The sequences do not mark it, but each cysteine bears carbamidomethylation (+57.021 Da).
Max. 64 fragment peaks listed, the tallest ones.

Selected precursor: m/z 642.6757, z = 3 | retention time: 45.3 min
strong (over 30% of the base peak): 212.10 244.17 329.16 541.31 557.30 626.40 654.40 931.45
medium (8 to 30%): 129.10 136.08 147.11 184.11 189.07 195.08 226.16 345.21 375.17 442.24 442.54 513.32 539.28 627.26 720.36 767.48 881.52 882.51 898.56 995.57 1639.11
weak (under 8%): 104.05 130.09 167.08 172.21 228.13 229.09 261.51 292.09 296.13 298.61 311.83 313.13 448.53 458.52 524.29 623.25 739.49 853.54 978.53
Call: RGDIVILNNPNYPDTPK (confidence 99%)
Monoisotopic mass: 1925.0007 Da
Precursor mass error: +2.4 ppm
Matched intensity: 84%
Source protein: Signal peptidase I (HMPREF9195_00107, A0AA87NSA9)
Location: 220-236
Neutral mass: 1925.005 Da
Annotated peaks:
  541.31 b5
  654.40 b6
  557.30 y5
  626.40 a6
  244.17 y2
  212.10 int NP
  931.45 y8
  329.16 b3
  881.52 b8
  767.48 b7
  345.21 y3
  442.24 b4
  136.08 imm. Y
  129.10 y1-H2O
  720.36 y6
  995.57 b9
  147.11 y1
  375.17 int PNY
  226.16 y2-H2O
  513.32 a5
  184.11 int NP-CO
  539.28 y5-H2O
  978.53 b9-NH3
  524.29 b5-NH3
  739.49 a7
  130.09 y1-NH3
  228.13 int LN
  229.09 int NN

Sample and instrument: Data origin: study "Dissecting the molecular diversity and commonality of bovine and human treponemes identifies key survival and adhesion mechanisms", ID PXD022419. Sample details: material: cell pellet. The sample was digested using trypsin. Data acquired on Q Exactive.